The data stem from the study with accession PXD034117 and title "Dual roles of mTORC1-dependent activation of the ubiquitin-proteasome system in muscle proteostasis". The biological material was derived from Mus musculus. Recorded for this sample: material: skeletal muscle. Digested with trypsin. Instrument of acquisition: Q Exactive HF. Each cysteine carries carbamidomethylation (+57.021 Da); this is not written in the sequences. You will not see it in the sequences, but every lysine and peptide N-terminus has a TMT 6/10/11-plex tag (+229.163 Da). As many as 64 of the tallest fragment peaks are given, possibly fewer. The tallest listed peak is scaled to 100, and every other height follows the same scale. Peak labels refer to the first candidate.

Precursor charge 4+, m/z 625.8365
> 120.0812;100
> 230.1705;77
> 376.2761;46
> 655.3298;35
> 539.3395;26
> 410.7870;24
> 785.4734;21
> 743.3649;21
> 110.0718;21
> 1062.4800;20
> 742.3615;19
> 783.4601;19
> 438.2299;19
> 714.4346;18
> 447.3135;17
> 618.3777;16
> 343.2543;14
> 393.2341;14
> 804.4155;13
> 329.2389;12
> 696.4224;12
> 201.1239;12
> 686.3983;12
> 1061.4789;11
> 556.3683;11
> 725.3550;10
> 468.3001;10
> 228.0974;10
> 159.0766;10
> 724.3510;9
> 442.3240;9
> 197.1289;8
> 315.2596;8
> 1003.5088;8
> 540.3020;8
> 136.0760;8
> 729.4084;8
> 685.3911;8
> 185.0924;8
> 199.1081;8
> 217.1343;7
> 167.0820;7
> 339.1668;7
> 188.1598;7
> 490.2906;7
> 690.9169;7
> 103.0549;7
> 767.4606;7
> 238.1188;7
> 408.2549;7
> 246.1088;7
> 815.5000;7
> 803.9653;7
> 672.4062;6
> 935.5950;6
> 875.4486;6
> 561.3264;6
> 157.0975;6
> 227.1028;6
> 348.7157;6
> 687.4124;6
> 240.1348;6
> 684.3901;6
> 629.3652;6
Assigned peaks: 376.2761 y1 | 539.3395 y2 | 783.4601 y4 | 343.2543 b1 | 490.2906 b2 | 561.3264 b3 | 804.4155 b5 | 875.4486 b6 | 1003.5088 b8 | 315.2596 a1 | 120.0812 immonium F | 136.0760 immonium Y | 230.1705 whole tag
Candidate sequences:
  IM[+15.9949]AENAAGISAPSATSPFYK - firm
Modifications: oxidation on M2
Molecular formula: C106[13C]8H180N24[15N]2O34S
Share of listed intensity explained: 38%
Cleavages seen: 9 of 19
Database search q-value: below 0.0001
From protein: Titin (Ttn, A2ASS6)
Protein's organism: Mus musculus